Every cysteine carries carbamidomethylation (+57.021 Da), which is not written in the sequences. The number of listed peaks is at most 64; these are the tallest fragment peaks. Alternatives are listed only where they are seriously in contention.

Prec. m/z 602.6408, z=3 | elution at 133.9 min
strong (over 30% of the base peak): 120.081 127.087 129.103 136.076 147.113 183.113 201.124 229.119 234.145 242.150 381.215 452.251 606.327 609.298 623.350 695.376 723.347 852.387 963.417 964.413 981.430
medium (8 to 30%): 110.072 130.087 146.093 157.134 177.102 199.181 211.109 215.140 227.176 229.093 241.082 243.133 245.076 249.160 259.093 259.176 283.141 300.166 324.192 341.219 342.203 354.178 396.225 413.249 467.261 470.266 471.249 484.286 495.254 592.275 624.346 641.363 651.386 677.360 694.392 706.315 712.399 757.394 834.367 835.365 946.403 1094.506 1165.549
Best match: EVLQK(carb)ALEENNNFSK (99%)
Modifications: carbamylation on K5; Molecular formula: C77H124N22O28; Calculated monoisotopic mass: 1804.8955 Da; Cleavages seen: 13 of 14; Observed mass: 1804.901 Da
Identified fragments: 201.12 [a2] | 981.43 [y8] | 723.35 [y6] | 852.39 [y7] | 242.15 [int. LQ] | 147.11 [y1] | 234.15 [y2] | 964.41 [y8-NH3] | 129.10 [y1-H2O] | 120.08 [imm(F)] | 229.12 [b2] | 623.35 [b5-H2O] | 963.42 [y8-H2O] | 452.25 [b4-H2O] | 695.38 [b6-NH3] | 609.30 [y5] | 381.22 [y3] | 324.19 [b3-H2O] | 130.09 [y1-NH3] | 1094.51 [y9] | 243.13 [int. LE] | 712.40 [b6] | 694.39 [b6-H2O] | 835.37 [y7-NH3] | 495.25 [y4] | 834.37 [y7-H2O] | 342.20 [b3] | 641.36 [b5] | 484.29 [int. LQK(carb)A] | 211.11 [b2-H2O] | 706.32 [y6-NH3] | 215.14 [int. LE-CO] | 1165.55 [y10] | 241.08 [int. EE-H2O] | 259.09 [int. EE] | 300.17 [int. QK(carb)] | 413.25 [b7²⁺] | 341.22 [int. VLQ] | 229.09 [int. NN] | 592.28 [y5-NH3] | 470.27 [b4]

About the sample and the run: Sample species: Homo sapiens. Digestion was done with trypsin. Dissociation method: HCD.